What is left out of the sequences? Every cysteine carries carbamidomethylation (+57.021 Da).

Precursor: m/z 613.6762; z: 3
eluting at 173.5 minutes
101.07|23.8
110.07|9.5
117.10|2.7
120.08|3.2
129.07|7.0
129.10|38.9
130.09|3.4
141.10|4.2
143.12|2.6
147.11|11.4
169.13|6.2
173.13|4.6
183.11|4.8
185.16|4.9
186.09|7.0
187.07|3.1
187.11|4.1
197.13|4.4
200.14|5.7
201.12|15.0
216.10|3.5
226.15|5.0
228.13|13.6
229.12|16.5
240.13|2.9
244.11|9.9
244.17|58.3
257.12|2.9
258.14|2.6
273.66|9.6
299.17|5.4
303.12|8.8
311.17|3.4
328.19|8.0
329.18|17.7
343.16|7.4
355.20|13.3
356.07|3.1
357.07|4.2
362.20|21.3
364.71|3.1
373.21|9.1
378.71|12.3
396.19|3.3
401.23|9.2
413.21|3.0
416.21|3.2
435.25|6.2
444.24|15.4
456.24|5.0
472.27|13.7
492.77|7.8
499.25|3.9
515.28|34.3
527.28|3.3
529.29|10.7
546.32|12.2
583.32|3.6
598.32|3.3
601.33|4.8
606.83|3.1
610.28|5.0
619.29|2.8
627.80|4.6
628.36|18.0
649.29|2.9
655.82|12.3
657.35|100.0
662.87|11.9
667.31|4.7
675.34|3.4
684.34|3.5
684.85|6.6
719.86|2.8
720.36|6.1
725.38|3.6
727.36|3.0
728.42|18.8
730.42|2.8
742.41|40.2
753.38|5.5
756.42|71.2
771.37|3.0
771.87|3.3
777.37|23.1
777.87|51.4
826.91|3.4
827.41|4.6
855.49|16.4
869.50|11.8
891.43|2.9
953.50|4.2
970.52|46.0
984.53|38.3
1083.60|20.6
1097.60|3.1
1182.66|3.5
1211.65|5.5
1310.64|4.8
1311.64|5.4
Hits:
1. RMIAGQVLDINLAAEPK (99%)
Modifications: none
Theoretical neutral mass: 1838.0084 Da
Mass error: -0.9 ppm
Backbone bonds with an ion: 14 of 16
Species: Homo sapiens
Neutral mass: 1838.007 Da
Order not fixed by the main ion series: R1-I3
Peak assignments: 147.11 -> y1, 244.17 -> y2, 373.21 -> y3, 187.11 -> y3++, 444.24 -> y4, 515.28 -> y5, 258.14 -> y5++, 628.36 -> y6, 742.41 -> y7, 855.49 -> y8, 970.52 -> y9, 1083.60 -> y10, 1182.66 -> y11, 401.23 -> b3, 472.27 -> b4, 529.29 -> b5, 657.35 -> b6, 329.18 -> b6++, 756.42 -> b7, 378.71 -> b7++, 869.50 -> b8, 435.25 -> b8++, 984.53 -> b9, 492.77 -> b9++, 1097.60 -> b10, 1211.65 -> b11, 662.87 -> b12++, 129.10 -> y1-H2O, 130.09 -> y1-NH3, 226.15 -> y2-H2O, 355.20 -> y3-H2O, 725.38 -> y7-NH3, 953.50 -> y9-NH3, 728.42 -> a7, 129.07 -> internal AG, 186.09 -> internal GQ, 200.14 -> internal QV-CO, 201.12 -> internal LD-CO, 228.13 -> internal QV, 229.12 -> internal LD, 257.12 -> internal AGQ, 299.17 -> internal NLA, 328.19 -> internal VLD, 343.16 -> internal DIN, 456.24 -> internal QVLD, 101.07 -> imm(Q)

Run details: The sample comes from Homo sapiens. Conditions of this sample: strain: K562; material: nuclei; treatment: UV crosslinking; dose: 0.4 J/cm2 UVC; extract: serial poly(A) RNA interactome capture; method: nanoLC-MS/MS Q Exactive Plus, data-dependent; fraction: strong anion exchange pH 11. Acquired with HCD fragmentation.